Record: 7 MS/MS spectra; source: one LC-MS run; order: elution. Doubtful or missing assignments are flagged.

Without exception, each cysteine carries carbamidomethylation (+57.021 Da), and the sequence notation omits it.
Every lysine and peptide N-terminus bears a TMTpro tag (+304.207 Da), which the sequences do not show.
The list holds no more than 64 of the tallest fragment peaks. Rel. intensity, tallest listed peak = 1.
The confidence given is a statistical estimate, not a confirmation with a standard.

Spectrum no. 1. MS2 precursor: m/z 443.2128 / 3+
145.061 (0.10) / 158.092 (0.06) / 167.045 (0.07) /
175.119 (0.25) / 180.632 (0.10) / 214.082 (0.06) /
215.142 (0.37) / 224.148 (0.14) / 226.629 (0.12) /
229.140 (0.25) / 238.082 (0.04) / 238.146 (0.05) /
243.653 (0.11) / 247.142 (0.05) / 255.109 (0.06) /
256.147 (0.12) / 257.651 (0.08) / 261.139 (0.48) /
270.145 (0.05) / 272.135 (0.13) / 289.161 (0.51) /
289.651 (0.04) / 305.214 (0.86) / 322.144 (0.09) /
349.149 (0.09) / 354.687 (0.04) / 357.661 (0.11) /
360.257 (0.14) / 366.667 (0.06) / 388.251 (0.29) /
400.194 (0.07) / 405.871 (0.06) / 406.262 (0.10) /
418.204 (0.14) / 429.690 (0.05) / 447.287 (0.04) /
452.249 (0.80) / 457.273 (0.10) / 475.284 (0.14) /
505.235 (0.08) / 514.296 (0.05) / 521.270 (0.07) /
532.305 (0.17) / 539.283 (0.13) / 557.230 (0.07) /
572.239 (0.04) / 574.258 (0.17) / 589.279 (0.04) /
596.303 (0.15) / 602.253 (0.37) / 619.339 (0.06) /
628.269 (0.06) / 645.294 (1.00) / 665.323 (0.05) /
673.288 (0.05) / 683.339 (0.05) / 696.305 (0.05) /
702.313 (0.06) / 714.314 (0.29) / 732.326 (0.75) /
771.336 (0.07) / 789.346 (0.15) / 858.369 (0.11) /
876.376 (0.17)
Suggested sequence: M(+15.99)SGSAS(-18.01)SENR [highly likely] / M(+15.99)SGSASS(-18.01)ENR [less likely]
Observed mass: 1326.617 Da
Fragment annotation under the best match:
- 645.294: y6
- 305.214: cleaved tag
- 452.249: b1
- 732.326: y7
- 289.161: y2
- 714.314: y7-H2O
- 175.119: y1
- 532.305: b3-CH4SO
- 574.258: y5
- 876.376: y9
- 789.346: y8
- 596.303: b3
- 418.204: y3
- 475.284: b2-CH4SO
- 272.135: y2-NH3
- 539.283: b2
- 357.661: y7-H2O^2+
- 858.369: y9-H2O
- 145.061: int. SG
- 505.235: y4
- 771.336: y8-H2O
- 521.270: b2-H2O
- 557.230: y5-NH3
- 400.194: y3-H2O
- 619.339: b4-CH4SO
- 628.269: y6-NH3
- 158.092: y1-NH3
- 366.667: y7^2+
- 683.339: b4
- 429.690: y9-H2O^2+
- 665.323: b4-H2O

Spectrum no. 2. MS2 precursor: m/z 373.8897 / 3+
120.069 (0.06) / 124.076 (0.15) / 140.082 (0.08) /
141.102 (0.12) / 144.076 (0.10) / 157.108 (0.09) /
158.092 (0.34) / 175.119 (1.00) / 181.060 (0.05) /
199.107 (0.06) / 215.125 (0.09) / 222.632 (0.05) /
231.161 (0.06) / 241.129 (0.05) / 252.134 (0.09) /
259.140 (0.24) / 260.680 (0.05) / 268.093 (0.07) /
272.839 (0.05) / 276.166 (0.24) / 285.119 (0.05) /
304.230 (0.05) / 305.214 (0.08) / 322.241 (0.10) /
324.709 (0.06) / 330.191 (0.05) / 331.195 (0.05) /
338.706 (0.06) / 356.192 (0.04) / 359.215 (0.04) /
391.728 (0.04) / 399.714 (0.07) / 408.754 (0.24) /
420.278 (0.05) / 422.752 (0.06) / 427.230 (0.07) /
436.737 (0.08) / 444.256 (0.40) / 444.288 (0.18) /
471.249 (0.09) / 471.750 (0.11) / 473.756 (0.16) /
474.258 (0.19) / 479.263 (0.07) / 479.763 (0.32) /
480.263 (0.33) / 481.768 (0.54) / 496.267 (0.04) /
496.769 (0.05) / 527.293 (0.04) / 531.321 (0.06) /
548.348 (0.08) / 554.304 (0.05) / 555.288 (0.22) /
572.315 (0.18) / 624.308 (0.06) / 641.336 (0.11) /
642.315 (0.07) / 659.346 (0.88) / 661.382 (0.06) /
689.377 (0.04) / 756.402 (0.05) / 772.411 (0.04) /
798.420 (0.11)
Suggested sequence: RSQS(-18.01)VTR [highly likely]
Observed mass: 1118.647 Da
Fragment annotation:
- 175.119: y1
- 659.346: y6
- 444.256: y4
- 158.092: y1-NH3
- 259.140: y2-NH3
- 276.166: y2
- 555.288: y5-NH3
- 572.315: y5
- 641.336: y6-H2O
- 157.108: y1-H2O
- 305.214: cleaved tag
- 548.348: b2
- 642.315: y6-NH3
- 427.230: y4-NH3
- 531.321: b2-NH3
- 338.706: b3^2+
- 422.752: b5^2+
- 231.161: b1^2+
- 285.119: int. SQS(-18.01)
- 222.632: y4^2+
- 554.304: y5-H2O
- 330.191: b3-NH3^2+

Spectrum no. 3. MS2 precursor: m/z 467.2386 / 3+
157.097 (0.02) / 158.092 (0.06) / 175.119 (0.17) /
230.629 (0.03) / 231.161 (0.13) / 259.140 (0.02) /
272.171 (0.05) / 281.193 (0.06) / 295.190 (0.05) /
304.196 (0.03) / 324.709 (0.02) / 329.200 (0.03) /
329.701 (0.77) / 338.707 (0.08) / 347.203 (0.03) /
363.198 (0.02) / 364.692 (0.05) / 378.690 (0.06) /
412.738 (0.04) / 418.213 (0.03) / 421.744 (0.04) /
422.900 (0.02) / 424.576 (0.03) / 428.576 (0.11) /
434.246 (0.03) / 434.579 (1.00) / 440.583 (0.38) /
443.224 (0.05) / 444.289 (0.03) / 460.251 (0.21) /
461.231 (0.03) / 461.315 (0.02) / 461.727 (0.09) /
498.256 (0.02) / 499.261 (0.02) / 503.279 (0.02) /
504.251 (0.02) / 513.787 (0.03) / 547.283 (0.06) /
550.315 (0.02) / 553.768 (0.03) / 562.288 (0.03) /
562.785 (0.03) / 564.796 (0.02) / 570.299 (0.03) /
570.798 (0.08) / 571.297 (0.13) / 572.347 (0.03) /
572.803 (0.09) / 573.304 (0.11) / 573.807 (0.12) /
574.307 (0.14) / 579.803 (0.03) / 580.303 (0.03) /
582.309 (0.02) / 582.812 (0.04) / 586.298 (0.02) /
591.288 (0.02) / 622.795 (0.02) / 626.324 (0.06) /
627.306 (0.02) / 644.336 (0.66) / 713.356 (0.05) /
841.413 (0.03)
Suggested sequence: RQS(+79.97)PSPSTR [almost certain]
Observed mass: 1398.694 Da
Fragment annotation:
- 434.579: precursor-H3PO4^3+
- 329.701: b3-H3PO4^2+
- 644.336: y6
- 460.251: y4
- 175.119: y1
- 231.161: b1^2+
- 461.727: b5-H2O^2+
- 547.283: y5
- 378.690: b3^2+
- 158.092: y1-NH3
- 626.324: y6-H2O
- 443.224: y4-NH3
- 713.356: y7-H3PO4
- 295.190: b2^2+
- 421.744: b5-H3PO4^2+
- 418.213: b4-H2O^2+
- 841.413: y8-H3PO4
- 572.347: b2-NH3
- 513.787: b7-H3PO4^2+
- 553.768: b7-H2O^2+
- 230.629: y4^2+
- 461.231: precursor-H2O^3+
- 363.198: y3
- 461.315: b1
- 627.306: y6-NH3
- 259.140: y2-NH3

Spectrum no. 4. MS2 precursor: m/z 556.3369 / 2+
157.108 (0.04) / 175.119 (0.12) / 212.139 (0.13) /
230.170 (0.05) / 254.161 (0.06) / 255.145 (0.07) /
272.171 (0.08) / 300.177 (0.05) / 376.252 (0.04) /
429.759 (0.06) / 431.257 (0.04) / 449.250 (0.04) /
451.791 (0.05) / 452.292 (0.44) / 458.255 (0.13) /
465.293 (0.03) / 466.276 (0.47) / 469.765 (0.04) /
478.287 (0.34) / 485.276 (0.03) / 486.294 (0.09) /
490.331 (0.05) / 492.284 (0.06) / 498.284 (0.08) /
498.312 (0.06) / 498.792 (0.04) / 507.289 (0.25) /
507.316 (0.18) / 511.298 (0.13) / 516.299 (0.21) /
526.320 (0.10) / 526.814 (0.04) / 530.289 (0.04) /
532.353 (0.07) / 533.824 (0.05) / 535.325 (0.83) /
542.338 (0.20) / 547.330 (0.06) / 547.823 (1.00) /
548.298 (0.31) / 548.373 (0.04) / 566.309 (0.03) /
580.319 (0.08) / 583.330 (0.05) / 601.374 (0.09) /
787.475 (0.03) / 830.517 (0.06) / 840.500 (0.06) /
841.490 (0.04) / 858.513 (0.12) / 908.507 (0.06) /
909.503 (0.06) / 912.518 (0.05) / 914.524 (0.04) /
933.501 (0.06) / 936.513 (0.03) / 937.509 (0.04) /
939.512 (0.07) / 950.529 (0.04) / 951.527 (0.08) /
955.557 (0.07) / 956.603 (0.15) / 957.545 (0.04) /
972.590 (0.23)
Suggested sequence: no confident match
Observed mass: 1110.659 Da

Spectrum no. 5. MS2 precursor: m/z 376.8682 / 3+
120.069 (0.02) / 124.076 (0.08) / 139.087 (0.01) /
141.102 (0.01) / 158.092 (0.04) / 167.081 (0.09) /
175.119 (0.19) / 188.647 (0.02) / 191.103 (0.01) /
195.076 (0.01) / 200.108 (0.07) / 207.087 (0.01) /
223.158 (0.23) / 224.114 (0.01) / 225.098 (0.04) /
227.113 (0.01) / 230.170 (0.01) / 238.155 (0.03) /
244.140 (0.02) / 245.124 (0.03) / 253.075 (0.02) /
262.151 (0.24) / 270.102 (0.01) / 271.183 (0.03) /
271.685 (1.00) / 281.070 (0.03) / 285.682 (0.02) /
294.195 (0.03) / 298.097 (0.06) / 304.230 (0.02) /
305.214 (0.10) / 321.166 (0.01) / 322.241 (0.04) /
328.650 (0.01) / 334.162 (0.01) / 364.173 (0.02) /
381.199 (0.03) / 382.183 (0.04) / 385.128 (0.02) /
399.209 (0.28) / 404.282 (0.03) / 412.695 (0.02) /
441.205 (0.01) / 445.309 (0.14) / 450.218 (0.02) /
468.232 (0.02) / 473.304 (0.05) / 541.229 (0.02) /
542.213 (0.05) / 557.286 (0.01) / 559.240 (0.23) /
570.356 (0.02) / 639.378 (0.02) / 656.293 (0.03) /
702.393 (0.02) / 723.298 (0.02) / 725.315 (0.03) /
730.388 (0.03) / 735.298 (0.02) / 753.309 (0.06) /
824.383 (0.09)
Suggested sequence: VS(-18.01)PCHSR [highly likely]
Observed mass: 1127.583 Da
Fragment annotation:
- 399.209: y3
- 262.151: y2
- 559.240: y4
- 175.119: y1
- 445.309: a2
- 305.214: cleaved tag
- 167.081: int. S(-18.01)P
- 200.108: y3^2+
- 298.097: int. CH
- 542.213: y4-NH3
- 473.304: b2
- 158.092: y1-NH3
- 225.098: int. HS
- 382.183: y3-NH3
- 381.199: y3-H2O
- 725.315: y6
- 245.124: y2-NH3
- 404.282: b1
- 656.293: y5
- 730.388: b4
- 702.393: a4
- 244.140: y2-H2O
- 570.356: b3
- 541.229: y4-H2O
- 385.128: int. CHS
- 139.087: int. S(-18.01)P-CO
- 207.087: int. HS-H2O
- 191.103: y3-H2O^2+
- 328.650: y5^2+
- 270.102: int. CH-CO

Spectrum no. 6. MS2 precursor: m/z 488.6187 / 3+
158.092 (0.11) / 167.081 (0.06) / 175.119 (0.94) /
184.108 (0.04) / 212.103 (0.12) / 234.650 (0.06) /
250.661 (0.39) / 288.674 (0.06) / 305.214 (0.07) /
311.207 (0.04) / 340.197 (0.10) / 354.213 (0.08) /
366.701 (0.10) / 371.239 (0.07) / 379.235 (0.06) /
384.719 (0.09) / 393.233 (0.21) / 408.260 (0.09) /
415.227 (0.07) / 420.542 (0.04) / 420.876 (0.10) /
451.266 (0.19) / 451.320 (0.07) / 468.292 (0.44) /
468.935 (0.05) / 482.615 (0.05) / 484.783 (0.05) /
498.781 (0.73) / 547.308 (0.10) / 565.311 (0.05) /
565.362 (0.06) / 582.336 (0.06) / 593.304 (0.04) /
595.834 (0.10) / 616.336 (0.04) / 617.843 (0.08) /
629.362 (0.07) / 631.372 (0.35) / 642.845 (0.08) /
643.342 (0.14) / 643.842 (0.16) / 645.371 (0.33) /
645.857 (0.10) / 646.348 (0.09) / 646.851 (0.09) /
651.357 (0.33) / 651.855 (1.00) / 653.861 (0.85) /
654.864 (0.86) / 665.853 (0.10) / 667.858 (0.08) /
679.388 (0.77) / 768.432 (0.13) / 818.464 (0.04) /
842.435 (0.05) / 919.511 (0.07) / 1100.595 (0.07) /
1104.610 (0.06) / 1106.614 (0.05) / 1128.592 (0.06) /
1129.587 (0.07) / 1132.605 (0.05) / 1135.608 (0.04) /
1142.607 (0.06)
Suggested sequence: GS(-18.01)PTRPNPPVR [more likely than not] / GSPT(-18.01)RPNPPVR [less likely]
Observed mass: 1462.834 Da
Fragment annotation under the best match:
- 175.119: y1
- 679.388: y6
- 498.781: b7^2+
- 468.292: y4
- 645.371: b10^2+
- 393.233: b5^2+
- 451.266: y4-NH3
- 768.432: b5-NH3
- 212.103: int. PN
- 158.092: y1-NH3
- 595.834: b9^2+
- 340.197: y6^2+
- 547.308: b8^2+
- 384.719: b5-NH3^2+
- 354.213: y3-NH3
- 305.214: cleaved tag
- 371.239: y3
- 919.511: y8-NH3
- 629.362: b4
- 582.336: y5
- 167.081: int. S(-18.01)P
- 234.650: y4^2+
- 482.615: precursor-H2O^3+
- 565.311: y5-NH3
- 184.108: int. PN-CO
- 818.464: y7-NH3

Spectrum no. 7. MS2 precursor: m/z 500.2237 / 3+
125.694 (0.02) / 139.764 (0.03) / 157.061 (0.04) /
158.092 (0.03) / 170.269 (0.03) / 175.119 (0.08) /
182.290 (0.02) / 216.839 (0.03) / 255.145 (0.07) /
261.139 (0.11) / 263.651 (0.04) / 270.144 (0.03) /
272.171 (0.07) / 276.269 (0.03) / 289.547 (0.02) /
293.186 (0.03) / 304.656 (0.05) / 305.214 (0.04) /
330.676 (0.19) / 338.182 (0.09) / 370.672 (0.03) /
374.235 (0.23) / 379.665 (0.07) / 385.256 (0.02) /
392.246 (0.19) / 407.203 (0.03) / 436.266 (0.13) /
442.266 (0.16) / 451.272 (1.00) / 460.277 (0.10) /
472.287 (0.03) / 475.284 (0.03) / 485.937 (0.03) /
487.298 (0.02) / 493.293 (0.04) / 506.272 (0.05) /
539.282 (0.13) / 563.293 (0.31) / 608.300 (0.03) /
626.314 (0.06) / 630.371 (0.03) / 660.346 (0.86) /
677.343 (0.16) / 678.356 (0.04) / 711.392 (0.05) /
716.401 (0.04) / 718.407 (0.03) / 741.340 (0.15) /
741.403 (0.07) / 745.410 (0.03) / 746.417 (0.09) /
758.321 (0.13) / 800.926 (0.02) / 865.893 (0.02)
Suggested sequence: SM(+15.99)SDPGVS(+79.97)YR [almost certain]
Observed mass: 1497.649 Da
Fragment annotation:
- 660.346: y6-H3PO4
- 563.293: y5-H3PO4
- 330.676: y6-H3PO4^2+
- 392.246: b1
- 677.343: b4-CH4SO
- 741.340: b4
- 539.282: b2
- 758.321: y6
- 338.182: y2
- 175.119: y1
- 379.665: y6^2+
- 626.314: b3
- 506.272: y4-H3PO4
- 305.214: cleaved tag
- 158.092: y1-NH3
- 608.300: b3-H2O
- 407.203: y3-H3PO4
- 475.284: b2-CH4SO

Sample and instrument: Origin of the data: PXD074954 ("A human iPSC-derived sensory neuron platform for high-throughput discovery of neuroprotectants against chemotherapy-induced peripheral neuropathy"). Organism: Homo sapiens. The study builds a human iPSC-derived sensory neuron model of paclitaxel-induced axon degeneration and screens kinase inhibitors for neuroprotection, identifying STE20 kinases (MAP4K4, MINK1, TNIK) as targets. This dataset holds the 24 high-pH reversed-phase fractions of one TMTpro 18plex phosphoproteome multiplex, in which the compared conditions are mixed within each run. Sample details: run type: fraction series; extract: Fe-NTA phosphopeptide enrichment; fraction: 21. The proteins underwent trypsin digestion. Setup: Orbitrap Ascend, HCD.